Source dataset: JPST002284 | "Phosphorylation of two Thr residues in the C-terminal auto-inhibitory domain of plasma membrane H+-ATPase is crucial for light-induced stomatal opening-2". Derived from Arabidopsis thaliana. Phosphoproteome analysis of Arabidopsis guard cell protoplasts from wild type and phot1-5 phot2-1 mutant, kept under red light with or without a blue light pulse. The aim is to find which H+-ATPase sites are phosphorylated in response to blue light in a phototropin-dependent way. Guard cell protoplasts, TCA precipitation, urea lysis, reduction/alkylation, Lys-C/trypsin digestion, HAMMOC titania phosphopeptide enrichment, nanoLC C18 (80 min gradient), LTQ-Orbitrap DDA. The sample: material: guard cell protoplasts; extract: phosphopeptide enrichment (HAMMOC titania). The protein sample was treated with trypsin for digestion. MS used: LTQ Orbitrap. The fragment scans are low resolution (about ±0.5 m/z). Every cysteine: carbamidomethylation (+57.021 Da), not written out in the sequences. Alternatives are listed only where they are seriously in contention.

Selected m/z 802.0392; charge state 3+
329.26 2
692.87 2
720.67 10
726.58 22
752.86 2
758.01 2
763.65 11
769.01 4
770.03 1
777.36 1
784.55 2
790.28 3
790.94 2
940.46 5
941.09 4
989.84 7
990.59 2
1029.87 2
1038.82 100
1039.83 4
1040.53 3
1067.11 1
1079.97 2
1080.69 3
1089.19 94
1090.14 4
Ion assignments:
- y18²⁺, 1038.82
- y19²⁺, 1089.19
- y19³⁺, 726.58
- y19-H2O³⁺ or y19-NH3³⁺, 720.67
- y16²⁺, 940.46
- b20-H3PO4²⁺, 1080.69
- y18³⁺, 692.87
- b14-H3PO4²⁺, 752.86
Plausible peptides:
#1 NITPVPETEELS(+79.97)PNRADDQAK, very likely
Elemental formula: C97H159N28O41P
Calculated mass: 2403.0955 Da
Error: +0.1 ppm
Bond coverage: 3 of 20
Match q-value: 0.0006
Residues whose order the peaks leave open: N1-I2, P4-V5, P6-K21